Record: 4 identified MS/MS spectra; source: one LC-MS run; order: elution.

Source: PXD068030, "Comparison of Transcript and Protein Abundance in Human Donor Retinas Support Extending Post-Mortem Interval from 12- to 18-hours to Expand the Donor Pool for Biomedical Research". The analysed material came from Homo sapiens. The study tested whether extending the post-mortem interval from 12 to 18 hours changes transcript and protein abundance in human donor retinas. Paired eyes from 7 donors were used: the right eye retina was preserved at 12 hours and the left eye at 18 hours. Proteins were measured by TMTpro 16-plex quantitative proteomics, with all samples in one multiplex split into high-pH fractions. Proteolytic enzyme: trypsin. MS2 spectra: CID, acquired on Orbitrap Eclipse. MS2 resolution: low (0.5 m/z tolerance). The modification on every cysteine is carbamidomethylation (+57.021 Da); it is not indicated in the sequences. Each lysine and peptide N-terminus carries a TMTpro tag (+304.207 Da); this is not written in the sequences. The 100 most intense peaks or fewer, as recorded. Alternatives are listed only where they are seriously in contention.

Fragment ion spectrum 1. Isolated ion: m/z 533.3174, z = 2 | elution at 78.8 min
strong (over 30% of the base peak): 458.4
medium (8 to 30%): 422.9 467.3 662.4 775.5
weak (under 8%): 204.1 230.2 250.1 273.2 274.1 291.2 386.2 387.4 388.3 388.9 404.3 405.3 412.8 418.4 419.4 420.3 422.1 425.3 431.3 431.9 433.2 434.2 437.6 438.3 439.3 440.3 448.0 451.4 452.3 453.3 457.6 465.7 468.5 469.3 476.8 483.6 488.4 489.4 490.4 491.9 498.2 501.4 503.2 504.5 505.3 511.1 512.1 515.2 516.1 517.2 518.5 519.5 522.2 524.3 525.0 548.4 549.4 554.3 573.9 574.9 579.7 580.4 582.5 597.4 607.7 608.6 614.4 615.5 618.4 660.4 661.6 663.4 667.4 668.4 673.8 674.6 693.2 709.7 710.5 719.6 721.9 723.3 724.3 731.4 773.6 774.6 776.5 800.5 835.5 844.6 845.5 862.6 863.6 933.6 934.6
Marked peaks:
y3 +SAN	291.2
y4 +L	404.3
y6 +PI	614.4
b1 +F	452.3
b3 +PI	662.4
b4 +L	775.5
b5 +S	862.6
b6 +A	933.6
prec-H2O^2	524.3
y4 13C	405.3
b1 13C	453.3
y6 13C	615.5
b3 13C	663.4
b4 13C	776.5
b5 13C	863.6
b6 13C	934.6
Matches:
1) FPILSAN 99%
Elemental formula: C44[13C]7H81N9[15N]2O13; Calculated mass: 1064.6191 Da; Protein: 5'-nucleotidase (NT5E, P21589); Protein positions: 137-143; Species: Homo sapiens

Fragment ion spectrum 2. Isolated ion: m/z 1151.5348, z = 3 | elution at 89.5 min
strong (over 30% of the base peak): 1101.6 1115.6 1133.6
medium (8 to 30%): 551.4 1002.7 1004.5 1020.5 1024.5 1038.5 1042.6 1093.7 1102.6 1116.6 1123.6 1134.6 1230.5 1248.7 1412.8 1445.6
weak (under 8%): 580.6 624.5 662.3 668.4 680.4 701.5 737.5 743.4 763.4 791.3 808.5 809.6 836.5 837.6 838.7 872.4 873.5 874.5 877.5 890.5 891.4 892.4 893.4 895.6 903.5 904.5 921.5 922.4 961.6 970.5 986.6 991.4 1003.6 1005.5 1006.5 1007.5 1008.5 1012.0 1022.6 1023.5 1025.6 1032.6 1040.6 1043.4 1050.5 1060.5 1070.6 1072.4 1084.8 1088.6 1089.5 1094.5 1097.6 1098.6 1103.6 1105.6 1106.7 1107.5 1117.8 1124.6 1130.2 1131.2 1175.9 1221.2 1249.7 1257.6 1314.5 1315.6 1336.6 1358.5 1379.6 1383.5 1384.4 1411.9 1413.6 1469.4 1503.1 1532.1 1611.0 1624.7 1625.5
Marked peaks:
y9	1004.5
y10 +P	1101.6
y10^2	551.4
y11 +F	1248.7
b5	1023.5
b7 +QY	1314.5
b6-H2O	1133.6
b15-H2O^2	1093.7
a6	1123.6
y9 13C	1005.5
b6-H2O 13C	1134.6
y11 13C	1249.7
b7 13C	1315.6
Matches:
1) NWCEEQYSGGCYTTYFPPGILTQYGR via the M+1 peak 90%
Elemental formula: C149[13C]7H220N36[15N]2O47S2; Calculated mass: 3450.5610 Da; Protein: Amine oxidase [flavin-containing] B (MAOB, P27338); Protein positions: 387-412; Species: Homo sapiens

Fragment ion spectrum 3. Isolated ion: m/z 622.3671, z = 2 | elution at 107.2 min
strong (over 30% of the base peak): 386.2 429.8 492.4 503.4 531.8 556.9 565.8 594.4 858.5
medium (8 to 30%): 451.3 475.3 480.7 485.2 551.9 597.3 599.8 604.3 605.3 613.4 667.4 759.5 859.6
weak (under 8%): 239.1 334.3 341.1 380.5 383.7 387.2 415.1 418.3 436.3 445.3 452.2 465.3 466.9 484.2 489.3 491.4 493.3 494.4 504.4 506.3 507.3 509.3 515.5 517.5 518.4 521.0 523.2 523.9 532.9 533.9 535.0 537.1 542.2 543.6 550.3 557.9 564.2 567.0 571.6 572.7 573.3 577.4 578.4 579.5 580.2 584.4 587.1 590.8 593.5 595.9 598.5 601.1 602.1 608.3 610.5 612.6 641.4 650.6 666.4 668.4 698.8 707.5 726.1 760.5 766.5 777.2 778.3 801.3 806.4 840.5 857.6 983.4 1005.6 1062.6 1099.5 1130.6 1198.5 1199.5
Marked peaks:
y2 +GY	239.1
y3 +F	386.2
y4 +V	485.2
b4	759.5
b5 +V	858.5
b6 +F	1005.6
b7 +G	1062.6
prec-H2O^2	613.4
y3 13C	387.2
b4 13C	760.5
b5 13C	859.6
Matches:
1) VELLVFGY 90%
Elemental formula: C55[13C]7H95N9[15N]2O15; Calculated mass: 1242.7185 Da; Protein: Splicing factor, suppressor of white-apricot homolog (SFSWAP, Q12872); Protein positions: 33-40; Species: Homo sapiens

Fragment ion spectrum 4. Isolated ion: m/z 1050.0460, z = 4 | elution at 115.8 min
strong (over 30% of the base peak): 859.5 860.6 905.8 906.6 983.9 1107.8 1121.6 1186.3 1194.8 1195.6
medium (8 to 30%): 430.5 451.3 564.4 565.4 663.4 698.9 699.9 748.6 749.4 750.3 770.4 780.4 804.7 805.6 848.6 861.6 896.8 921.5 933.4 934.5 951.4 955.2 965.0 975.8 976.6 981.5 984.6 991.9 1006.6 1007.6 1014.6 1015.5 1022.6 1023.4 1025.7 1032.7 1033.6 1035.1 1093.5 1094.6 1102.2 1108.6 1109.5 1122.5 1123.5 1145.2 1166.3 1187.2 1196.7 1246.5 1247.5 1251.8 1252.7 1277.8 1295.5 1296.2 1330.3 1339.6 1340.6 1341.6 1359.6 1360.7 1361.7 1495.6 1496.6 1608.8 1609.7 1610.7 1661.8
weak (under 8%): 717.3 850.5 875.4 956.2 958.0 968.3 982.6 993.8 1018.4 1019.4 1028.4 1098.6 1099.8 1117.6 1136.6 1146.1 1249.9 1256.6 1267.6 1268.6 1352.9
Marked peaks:
y1 +K	451.3
y2 +I	564.4
y3 +V	663.4
y5 +PV	859.5
y5^2	430.5
y6 +F	1006.6
y8 +YS	1256.6
y14^2	955.2
y15^2 +G	983.9
y20^2	1251.8
y21^2 +S	1295.5
y28^2	1661.8
b6	875.4
b7 +F	1022.6
b8 +V	1121.6
b10 +SM	1339.6
b13 +GVI	1608.8
b18^2	1035.1
b20^2 +YG	1145.2
b21^2 +V	1194.8
y9-NH3	1352.9
a8 or y7	1093.5
b12 or y25^2	1495.6
y2 13C	565.4
y5 13C	860.6
y6 13C	1007.6
b7 13C	1023.4
b8 13C	1122.5
b10 13C	1340.6
Matches:
1) GTPEGEFVSMGVISDGNSYGVPDDLLYSFPVVIK 99%
Elemental formula: C179[13C]14H296N38[15N]4O59S; Calculated mass: 4196.1525 Da; Protein: Malate dehydrogenase, cytoplasmic (MDH1, P40925); Protein positions: 260-293; Species: Homo sapiens